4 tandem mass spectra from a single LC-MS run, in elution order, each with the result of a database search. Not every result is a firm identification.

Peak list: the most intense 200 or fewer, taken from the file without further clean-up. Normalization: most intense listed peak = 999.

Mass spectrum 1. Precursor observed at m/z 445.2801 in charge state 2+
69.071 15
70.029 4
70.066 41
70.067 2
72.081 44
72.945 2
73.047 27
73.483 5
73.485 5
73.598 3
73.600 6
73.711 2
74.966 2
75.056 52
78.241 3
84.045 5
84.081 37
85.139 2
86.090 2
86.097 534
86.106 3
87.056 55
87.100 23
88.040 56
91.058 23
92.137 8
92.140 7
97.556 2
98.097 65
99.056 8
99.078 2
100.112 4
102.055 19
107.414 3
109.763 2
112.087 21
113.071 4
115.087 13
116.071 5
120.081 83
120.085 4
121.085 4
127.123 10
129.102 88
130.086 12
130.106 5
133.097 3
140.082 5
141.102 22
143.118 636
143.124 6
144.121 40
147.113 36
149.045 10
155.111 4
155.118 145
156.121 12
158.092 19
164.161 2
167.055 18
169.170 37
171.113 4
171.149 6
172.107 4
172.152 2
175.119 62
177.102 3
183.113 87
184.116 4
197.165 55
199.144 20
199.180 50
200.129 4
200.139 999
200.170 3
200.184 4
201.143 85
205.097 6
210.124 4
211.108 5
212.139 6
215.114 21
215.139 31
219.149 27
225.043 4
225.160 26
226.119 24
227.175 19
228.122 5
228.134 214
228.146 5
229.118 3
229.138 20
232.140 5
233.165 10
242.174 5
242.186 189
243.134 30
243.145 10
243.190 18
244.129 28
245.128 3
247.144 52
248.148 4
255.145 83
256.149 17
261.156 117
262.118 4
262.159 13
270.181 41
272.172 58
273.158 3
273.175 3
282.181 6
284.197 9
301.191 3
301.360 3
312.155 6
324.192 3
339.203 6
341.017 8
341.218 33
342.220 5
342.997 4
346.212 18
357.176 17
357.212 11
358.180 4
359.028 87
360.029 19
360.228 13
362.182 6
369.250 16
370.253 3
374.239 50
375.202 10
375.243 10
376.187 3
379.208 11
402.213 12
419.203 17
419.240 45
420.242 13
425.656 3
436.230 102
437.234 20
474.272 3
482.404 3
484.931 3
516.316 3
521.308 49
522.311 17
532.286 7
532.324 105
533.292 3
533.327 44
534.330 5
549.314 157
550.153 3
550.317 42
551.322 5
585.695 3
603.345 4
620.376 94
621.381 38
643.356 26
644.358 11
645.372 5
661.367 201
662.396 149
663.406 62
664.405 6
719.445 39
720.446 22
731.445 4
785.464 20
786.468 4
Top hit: [+57.0215]-IVVFLNK, probability 75% or something else, probability 25%
Explained peaks: y1 = 147.113, y2 = 261.156, y3 = 374.239, y4 = 521.308, y5 = 620.376, y6 = 719.445, y6²⁺ = 360.228, b1 = 171.113, b2 = 270.181, b3 = 369.250, b4 = 516.316, y1-H2O = 129.102, y1-NH3 = 130.086, y2-H2O = 243.145, y2-NH3 = 244.129, y3-NH3 = 357.212, y5-NH3 = 603.345, a1 = 143.118, a2 = 242.186, int. VVF = 346.212, int. FLN = 375.202, int. VFLN = 474.272, immonium V = 72.081, immonium K-NH3 = 84.081, immonium L/I = 86.097, immonium N = 87.056, immonium F = 120.081, immonium L/I M+1 = 87.100, immonium F M+1 = 121.085, y1-H2O M+1 = 130.106, a1 M+1 = 144.121, a2 M+1 = 243.190, y2 M+1 = 262.159, b3 M+1 = 370.253, y3 M+1 = 375.243, y4 M+1 = 522.311, y5 M+1 = 621.381, y6 M+1 = 720.446

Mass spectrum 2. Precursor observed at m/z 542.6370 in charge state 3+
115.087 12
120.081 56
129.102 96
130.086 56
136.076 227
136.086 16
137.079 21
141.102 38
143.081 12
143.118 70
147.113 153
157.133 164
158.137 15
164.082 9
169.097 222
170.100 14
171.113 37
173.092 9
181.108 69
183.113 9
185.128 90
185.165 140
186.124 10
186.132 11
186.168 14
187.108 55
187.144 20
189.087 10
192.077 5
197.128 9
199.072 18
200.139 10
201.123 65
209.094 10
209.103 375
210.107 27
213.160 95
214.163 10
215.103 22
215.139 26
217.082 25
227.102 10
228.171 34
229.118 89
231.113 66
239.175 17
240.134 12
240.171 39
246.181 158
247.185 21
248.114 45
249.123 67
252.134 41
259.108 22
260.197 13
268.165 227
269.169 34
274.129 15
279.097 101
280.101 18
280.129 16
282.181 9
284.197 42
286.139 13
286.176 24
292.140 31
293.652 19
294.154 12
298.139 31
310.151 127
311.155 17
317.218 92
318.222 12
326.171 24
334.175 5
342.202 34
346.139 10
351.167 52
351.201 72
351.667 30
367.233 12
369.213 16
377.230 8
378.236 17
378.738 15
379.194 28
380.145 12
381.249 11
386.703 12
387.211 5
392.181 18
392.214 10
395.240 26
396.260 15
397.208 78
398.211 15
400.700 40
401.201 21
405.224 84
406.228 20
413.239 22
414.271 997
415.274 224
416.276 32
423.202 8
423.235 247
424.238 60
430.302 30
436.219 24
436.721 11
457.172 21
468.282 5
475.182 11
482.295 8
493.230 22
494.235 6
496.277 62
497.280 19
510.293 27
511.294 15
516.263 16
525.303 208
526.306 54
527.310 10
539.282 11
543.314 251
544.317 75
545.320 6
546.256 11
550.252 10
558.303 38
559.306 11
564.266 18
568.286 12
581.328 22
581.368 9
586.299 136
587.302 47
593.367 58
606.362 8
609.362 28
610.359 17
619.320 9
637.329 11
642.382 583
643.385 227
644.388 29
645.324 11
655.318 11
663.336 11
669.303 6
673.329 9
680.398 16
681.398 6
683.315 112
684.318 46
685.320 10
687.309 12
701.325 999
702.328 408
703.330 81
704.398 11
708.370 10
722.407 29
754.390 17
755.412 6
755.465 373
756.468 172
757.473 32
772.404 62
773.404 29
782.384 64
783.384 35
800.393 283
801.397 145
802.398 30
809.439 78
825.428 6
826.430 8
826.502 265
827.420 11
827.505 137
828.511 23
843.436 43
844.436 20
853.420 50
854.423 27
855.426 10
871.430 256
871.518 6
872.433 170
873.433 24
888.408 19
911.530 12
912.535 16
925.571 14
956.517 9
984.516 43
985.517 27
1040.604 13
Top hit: unassigned

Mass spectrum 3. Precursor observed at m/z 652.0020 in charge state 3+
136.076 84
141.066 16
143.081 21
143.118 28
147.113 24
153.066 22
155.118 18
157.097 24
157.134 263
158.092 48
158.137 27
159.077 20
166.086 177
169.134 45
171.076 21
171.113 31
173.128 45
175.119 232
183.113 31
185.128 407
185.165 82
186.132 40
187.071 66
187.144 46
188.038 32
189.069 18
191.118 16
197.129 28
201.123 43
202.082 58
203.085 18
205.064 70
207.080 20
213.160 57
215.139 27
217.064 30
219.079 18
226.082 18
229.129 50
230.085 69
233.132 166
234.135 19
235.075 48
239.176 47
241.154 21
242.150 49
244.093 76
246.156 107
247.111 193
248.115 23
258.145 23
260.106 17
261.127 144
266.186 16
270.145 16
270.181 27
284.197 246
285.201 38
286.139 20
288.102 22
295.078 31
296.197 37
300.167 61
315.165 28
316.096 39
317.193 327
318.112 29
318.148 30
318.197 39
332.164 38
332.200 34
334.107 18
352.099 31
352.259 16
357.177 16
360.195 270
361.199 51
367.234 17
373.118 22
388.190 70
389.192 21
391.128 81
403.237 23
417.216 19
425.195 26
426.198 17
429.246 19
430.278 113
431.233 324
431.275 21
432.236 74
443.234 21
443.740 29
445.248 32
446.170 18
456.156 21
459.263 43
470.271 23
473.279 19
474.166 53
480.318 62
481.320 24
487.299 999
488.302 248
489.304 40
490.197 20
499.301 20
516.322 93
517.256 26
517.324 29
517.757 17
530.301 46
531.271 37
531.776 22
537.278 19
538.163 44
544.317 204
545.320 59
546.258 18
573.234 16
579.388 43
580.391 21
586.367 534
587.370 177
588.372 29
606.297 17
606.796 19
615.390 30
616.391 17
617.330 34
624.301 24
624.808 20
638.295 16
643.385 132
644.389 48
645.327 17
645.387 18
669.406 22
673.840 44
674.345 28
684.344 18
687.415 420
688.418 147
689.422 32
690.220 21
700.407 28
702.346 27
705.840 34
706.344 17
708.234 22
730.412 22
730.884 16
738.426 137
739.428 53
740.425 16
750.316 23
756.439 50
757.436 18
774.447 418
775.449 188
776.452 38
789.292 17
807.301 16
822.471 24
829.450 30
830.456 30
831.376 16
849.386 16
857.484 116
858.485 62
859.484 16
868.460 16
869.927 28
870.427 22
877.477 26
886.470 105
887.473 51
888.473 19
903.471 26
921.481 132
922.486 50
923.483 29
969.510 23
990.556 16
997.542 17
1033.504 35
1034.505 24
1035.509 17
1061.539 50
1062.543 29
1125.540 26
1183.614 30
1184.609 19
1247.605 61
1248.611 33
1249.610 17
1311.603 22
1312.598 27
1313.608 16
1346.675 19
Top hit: ALVM[+15.9949]IVGEGMM[+31.9898]STVGIAAR, probability 55% or ALVM[+15.9949]IVGEGM[+31.9898]MSTVGIAAR, probability 35%
The doubt is over which residue is modified.
Explained peaks, assuming the first: y1 = 175.119, y2 = 246.156, y3 = 317.193, y4 = 430.278, y5 = 487.299, y6 = 586.367, y7 = 687.415, y8 = 774.447, y11 = 1125.540, y13 = 1311.603, y14²⁺ = 705.840, b2 = 185.128, b3 = 284.197, b4 = 431.233, b5 = 544.317, b6 = 643.385, b7 = 700.407, b8 = 829.450, b9 = 886.470, y1-NH3 = 158.092, y2-NH3 = 229.129, y3-NH3 = 300.167, y5-NH3 = 470.271, y7-H2O = 669.406, y8-H2O = 756.439, b3-H2O = 266.186, b4-CH4SO = 367.234, b5-CH4SO = 480.318, b6-CH4SO = 579.388, b9-CH4SO = 822.471, b9-H2O = 868.460, a2 = 157.134, a4 = 403.237, a5 = 516.322, a6 = 615.390, int. AA = 143.081, int. GI-CO = 143.118, int. VG = 157.097, int. GE-CO = 159.077, int. GI = 171.113, int. TV-CO = 173.128, int. TV-H2O = 183.113, int. LV-CO = 185.165, int. GE = 187.071, int. GM = 189.069, int. TV = 201.123, int. LV = 213.160, int. GEG-H2O = 226.082, int. M[+15.9949]I-CO = 233.132, int. GIA = 242.150, int. GEG = 244.093, int. VM[+15.9949] = 247.111, int. TVG = 258.145, int. M[+15.9949]I = 261.127, int. IVG = 270.181, int. VGE = 286.139, int. MM[+31.9898] = 295.078, int. EGM = 318.112, int. GMM[+31.9898] = 352.099, int. LVM[+15.9949] = 360.195, int. M[+15.9949]IVG = 417.216, int. VM[+15.9949]IV = 459.263, int. LVM[+15.9949]I = 473.279, a2 M+1 = 158.137, b2 M+1 = 186.132, int. M[+15.9949]I-CO M+1 = 234.135, int. VM[+15.9949] M+1 = 248.115, b3 M+1 = 285.201, y3 M+1 = 318.197, int. LVM[+15.9949] M+1 = 361.199, b4 M+1 = 432.236, b5-CH4SO M+1 = 481.320, y5 M+1 = 488.302, y5 M+2 = 489.304, a5 M+1 = 517.324, b5 M+1 = 545.320, b6-CH4SO M+1 = 580.391, y6 M+1 = 587.370, y6 M+2 = 588.372, a6 M+1 = 616.391, b6 M+1 = 644.389, b6 M+2 = 645.387, y7 M+1 = 688.418, y7 M+2 = 689.422, y14²⁺ M+1 = 706.344, y8-H2O M+1 = 757.436, y8 M+1 = 775.449, y8 M+2 = 776.452, b8 M+1 = 830.456, b9 M+1 = 887.473, b9 M+2 = 888.473, y13 M+1 = 1312.598, y13 M+2 = 1313.608

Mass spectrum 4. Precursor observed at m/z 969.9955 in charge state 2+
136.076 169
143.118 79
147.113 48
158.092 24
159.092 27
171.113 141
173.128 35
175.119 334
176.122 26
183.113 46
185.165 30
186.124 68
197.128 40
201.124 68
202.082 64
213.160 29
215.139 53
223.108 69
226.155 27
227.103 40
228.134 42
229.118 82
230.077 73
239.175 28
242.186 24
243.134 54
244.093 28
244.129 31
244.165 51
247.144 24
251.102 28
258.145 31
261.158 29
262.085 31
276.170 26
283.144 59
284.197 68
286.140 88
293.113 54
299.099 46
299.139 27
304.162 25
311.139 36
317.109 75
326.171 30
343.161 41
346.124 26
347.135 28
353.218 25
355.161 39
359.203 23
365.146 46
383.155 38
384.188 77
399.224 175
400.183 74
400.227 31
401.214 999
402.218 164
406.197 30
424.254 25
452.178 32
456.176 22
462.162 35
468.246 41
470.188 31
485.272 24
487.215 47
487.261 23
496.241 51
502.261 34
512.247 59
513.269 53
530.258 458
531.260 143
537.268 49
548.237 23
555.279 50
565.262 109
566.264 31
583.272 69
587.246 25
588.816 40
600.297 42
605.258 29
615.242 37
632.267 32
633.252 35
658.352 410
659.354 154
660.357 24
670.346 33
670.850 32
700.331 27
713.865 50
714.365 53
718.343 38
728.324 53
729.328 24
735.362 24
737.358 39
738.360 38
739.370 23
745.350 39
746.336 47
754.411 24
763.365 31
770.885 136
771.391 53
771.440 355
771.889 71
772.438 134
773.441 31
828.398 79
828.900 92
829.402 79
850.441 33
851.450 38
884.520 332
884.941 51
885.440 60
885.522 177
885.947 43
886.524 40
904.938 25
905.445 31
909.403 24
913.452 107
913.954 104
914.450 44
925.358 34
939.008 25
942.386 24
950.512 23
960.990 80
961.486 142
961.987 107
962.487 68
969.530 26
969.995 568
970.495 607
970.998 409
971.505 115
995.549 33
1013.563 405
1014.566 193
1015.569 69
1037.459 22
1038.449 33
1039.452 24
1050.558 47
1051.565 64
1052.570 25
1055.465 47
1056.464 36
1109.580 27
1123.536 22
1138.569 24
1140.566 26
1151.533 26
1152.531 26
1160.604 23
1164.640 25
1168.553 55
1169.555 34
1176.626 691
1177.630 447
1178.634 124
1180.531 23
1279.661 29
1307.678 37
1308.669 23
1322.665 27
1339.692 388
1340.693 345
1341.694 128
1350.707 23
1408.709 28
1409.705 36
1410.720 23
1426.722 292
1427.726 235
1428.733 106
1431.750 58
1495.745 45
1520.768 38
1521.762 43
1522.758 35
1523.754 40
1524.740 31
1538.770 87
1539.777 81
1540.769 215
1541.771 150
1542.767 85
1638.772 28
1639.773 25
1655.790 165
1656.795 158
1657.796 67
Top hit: LGLEDSFYELLKEPER selected as M+1, probability 85% or LGLDESFYELLKEPER selected as M+1, probability 15%
Two adjacent residues could be the other way round.
Chemical formula: C88H136N20O29 | Residues the ladder does not order: L1-G2, E4-F7
Explained peaks, assuming the first: y1 = 175.119, y2 = 304.162, y3 = 401.214, y4 = 530.258, y5 = 658.352, y6 = 771.440, y7 = 884.520, y8 = 1013.563, y9 = 1176.626, y9²⁺ = 588.816, b2 = 171.113, b3 = 284.197, y1-NH3 = 158.092, y3-NH3 = 384.188, y4-H2O = 512.247, y6-NH3 = 754.411, y8-H2O = 995.549, a2 = 143.118, prec-NH3²⁺ = 960.990, int. LE-CO = 215.139, int. EP = 227.103, int. LK = 242.186, int. LE = 243.134, int. KE = 258.145, int. FY-CO = 283.144, int. YE = 293.113, int. FY = 311.139, int. YEL = 406.197, immonium Y = 136.076, y1 M+1 = 176.122, y3 M+1 = 402.218, y4 M+1 = 531.260, y5 M+1 = 659.354, y5 M+2 = 660.357, y6 M+1 = 772.438, y6 M+2 = 773.441, y7 M+1 = 885.522, y7 M+2 = 886.524, prec-NH3²⁺ M+1 = 961.486, prec-NH3²⁺ M+2 = 961.987, prec-NH3²⁺ M+3 = 962.487, y8 M+1 = 1014.566, y8 M+2 = 1015.569, y9 M+1 = 1177.630, y9 M+2 = 1178.634

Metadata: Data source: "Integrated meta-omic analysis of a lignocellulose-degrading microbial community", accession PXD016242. The sample: organism: SEM1b microbial consortium (Ruminiclostridium thermocellum, Coprothermobacter proteolyticus, Methanothermobacter thermautotrophicus and others); material: cells from culture; medium: spruce cellulose medium; time: 23 h. Protease: trypsin. Mass spectrometer: Q Exactive. Fragmentation method: HCD.